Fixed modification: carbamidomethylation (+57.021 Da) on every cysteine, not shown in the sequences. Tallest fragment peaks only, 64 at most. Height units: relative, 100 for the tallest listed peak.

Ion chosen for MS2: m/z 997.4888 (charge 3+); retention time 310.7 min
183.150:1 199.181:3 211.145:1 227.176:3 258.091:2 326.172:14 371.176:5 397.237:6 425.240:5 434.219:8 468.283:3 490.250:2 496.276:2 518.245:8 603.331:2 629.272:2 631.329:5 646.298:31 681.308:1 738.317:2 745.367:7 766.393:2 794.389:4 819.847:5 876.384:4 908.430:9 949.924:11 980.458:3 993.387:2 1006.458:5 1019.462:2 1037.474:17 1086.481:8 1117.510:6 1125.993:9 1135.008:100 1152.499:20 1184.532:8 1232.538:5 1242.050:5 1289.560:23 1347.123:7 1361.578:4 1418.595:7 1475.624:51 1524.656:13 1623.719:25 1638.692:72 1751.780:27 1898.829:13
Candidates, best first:
1) ILAPLDVPCLFIYGEHDEYVPDMQR: 99%
Modified residues: only the fixed ones | Chemical formula: C136H204N32O40S2 | Theoretical neutral mass: 2989.4354 Da | Intensity explained: 87% | Source protein: Putative hydrolase family or acyltransferase family,related protein (BN1205_109460, B6KVV5) | Protein's organism: Toxoplasma gondii | Order not shown by the fragments: P4-L5, P21-D22, M23-R25
Identified fragments:
int(PL-CO): 183.150
a2+: 199.181
int(PL): 211.145
b2+: 227.176
int(PC): 258.091
int(PLD): 326.172
int(PCL): 371.176
int(PLDV): 425.240
y3+: 434.219
int(PCLF): 518.245
y5-NH3+: 629.272
int(PCLFI): 631.329
y5+: 646.298
y12++: 738.317
y6+: 745.367
int(PCLFIY): 794.389
y13++: 819.847
y14++: 876.384
y7+: 908.430
y15++: 949.924
y16++: 1006.458
y8-H2O+: 1019.462
y8+: 1037.474
y17++: 1086.481
y18-H2O++: 1125.993
y18++: 1135.008
y9+: 1152.499
y19++: 1184.532
y20++: 1242.050
y10+: 1289.560
y22++: 1347.123
y11+: 1418.595
y12+: 1475.624
y13+: 1638.692
y14+: 1751.780
y15+: 1898.829

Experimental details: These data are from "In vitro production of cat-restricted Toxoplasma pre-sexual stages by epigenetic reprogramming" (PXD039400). Species in the dataset: Homo sapiens and Toxoplasma gondii RH. Experimental condition: strain: RH AP2XII-1 mAID / AP2XI-2 mAID; material: infected human foreskin fibroblast cells; genotype: AP2XII-1 and AP2XI-2 conditional double knockdown (auxin-inducible degron); treatment: indole-3-acetic acid (AP2 depletion); time: 48 h; medium: DMEM with 10% fetal bovine serum. The protease here was trypsin. Recorded on Q Exactive HF.